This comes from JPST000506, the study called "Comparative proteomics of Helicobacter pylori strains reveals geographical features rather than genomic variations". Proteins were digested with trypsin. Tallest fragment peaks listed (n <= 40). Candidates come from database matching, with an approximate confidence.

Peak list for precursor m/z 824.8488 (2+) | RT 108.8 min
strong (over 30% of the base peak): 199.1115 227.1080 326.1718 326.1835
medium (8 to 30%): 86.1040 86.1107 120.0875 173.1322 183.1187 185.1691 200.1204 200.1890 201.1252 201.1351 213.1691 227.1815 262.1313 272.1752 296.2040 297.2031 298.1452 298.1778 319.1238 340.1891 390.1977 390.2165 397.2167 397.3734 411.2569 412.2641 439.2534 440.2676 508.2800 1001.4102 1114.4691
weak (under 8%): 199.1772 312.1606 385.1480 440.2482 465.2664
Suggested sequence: EGFNSIYMMADSGAR (60%); else something unlisted (40%)
Measured neutral mass: 1647.683 Da
Explained peaks:
m/z 390.2165: y4+
m/z 1001.4102: y9+
m/z 1114.4691: y10+